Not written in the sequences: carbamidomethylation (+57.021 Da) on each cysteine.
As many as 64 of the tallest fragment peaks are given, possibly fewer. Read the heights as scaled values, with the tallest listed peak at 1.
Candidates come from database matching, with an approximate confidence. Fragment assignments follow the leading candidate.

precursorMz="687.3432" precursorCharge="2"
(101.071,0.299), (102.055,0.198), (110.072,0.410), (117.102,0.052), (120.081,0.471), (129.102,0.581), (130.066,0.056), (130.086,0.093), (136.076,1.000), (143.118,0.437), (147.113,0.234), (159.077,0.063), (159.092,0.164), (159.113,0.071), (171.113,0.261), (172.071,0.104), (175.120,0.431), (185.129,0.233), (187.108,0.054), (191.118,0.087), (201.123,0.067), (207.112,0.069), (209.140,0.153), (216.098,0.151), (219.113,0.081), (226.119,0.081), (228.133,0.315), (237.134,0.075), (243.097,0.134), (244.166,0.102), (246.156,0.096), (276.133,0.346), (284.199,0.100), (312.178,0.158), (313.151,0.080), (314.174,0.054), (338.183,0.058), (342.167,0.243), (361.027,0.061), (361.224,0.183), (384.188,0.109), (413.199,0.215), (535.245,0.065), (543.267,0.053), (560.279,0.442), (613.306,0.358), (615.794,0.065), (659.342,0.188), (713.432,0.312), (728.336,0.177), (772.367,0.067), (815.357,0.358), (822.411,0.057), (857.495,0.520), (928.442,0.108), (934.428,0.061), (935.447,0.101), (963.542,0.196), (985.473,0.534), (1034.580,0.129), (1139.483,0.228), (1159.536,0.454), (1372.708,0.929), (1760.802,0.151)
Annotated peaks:
y1+: 175.12
y2+: 312.18
y5+: 613.31
y6+: 728.34
y7+: 815.36
y8+: 928.44
y9+: 985.47
b2+: 219.11
b3+: 276.13
a2+: 191.12
int GIG: 228.13
int IGL: 284.20
immonium E: 102.06
immonium H: 110.07
immonium F: 120.08
Potential peptides:
- FAGIGLSN[Deamidated]TAEHR, probability 99%
Modifications: deamidation on N8 | Elemental formula: C59H92N18O20 | Calculated monoisotopic mass: 1372.6735 Da | Error: -1.2 ppm | Explained intensity: 30% | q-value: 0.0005 | Protein: Fructose-bisphosphate aldolase, glycosomal (ALD, P07752) | Protein positions: 54-66 | Species: Trypanosoma brucei | Measured neutral mass: 1372.672 Da | Order not fixed by the main ion series: F1-A2, T9-E11

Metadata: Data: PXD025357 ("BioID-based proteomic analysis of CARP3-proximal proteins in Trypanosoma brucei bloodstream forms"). The sample was taken from Trypanosoma brucei. Sample conditions: material: cells; time: bloodstream form. Enzyme: trypsin. Instrument = Q Exactive. Fragment peaks have been charge-reduced to 1+ wherever their charge could be determined.